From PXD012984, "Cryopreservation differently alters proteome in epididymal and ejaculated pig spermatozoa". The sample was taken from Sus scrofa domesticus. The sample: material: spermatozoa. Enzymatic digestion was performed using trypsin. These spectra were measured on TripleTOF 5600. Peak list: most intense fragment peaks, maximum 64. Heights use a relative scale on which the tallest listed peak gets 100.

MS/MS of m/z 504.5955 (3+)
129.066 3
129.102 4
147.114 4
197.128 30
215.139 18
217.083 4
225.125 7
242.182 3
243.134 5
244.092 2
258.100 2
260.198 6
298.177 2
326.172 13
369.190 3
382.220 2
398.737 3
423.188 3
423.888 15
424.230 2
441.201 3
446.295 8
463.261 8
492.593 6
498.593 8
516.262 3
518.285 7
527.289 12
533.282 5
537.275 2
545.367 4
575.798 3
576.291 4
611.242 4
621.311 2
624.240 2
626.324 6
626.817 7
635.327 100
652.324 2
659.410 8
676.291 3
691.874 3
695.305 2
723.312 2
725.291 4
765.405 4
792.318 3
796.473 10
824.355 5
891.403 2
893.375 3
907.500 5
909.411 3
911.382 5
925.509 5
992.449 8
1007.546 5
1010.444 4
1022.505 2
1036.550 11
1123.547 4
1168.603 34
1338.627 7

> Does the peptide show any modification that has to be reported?
No modification to report.

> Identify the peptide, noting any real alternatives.
* EITDQEHNVSVLK - 99%

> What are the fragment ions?
635.327  y11++
1168.603  y10
215.139  a2
423.888  y11+++
326.172  b3-H2O
527.289  y9++
1036.550  y9-NH3
796.473  y7
463.261  y8++
659.410  y6
446.295  y4
498.593  prec-H2O+++
518.285  y9-H2O++
626.817  y11-NH3++
225.125  b2-H2O
260.198  y2
626.324  y11-H2O++
243.134  b2
925.509  y8
907.500  y8-H2O
147.114  y1
129.102  y1-H2O
545.367  y5
576.291  y10-NH3++
217.083  int. TD
441.201  b4-H2O
575.798  y10-H2O++
398.737  y7++
691.874  y12++
244.092  int. DQ